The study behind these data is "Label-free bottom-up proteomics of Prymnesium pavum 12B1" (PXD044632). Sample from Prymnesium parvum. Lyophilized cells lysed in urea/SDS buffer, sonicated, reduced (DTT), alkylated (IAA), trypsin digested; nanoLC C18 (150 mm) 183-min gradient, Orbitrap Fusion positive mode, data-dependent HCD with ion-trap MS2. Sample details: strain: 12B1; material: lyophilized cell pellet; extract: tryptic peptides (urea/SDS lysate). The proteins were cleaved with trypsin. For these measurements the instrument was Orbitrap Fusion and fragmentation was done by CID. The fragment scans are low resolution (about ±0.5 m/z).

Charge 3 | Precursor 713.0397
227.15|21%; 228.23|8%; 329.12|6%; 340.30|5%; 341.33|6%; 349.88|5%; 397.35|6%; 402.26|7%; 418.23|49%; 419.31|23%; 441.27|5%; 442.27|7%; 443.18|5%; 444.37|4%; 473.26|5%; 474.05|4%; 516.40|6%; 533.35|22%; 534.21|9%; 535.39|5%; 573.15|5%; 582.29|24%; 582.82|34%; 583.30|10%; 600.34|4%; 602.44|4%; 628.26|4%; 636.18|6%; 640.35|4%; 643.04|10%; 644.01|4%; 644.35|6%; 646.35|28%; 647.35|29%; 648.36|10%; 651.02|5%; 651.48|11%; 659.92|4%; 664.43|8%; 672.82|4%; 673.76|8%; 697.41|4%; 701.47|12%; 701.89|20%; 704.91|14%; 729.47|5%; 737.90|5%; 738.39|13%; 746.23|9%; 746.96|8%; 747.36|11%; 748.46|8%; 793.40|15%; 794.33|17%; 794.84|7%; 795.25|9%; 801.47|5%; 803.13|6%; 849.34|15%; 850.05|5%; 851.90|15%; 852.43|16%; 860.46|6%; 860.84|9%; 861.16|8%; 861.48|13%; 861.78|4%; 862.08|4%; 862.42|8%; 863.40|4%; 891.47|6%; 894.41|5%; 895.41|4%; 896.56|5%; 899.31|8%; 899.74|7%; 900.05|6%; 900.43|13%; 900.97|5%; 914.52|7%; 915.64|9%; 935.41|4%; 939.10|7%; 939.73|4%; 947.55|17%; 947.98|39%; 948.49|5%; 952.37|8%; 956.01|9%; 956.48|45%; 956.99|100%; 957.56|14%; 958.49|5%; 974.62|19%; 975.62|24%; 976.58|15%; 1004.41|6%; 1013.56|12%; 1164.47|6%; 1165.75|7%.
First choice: ILLTPHGELPDGTFLDPSSK [0.99]
Mass error: -6.1 ppm | Matched intensity: 28% | Cleavages seen: 11 of 19 | From protein: F-actin-capping protein subunit alpha (AB1Y20_008892, A0AB34K013) | Residues: 72-91 | Order taken from the database: P5-E8, P10-G12, P17-S18, S19-K20
Identified fragments:
418.23  y4
533.35  y5 +D
646.35  y6 +L
793.40  y7 +F
894.41  y8 +T
582.29  y11²⁺ +PDG
849.34  y16²⁺
899.31  y17²⁺ +T
956.48  y18²⁺ +L
227.15  b2 +IL
340.30  b3 +L
441.27  b4 +T
861.48  b8
974.62  b9 +L
672.82  b13²⁺
803.13  b15²⁺ +FL
860.84  b16²⁺ +D
952.37  b18²⁺ +PS
534.21  y5 13C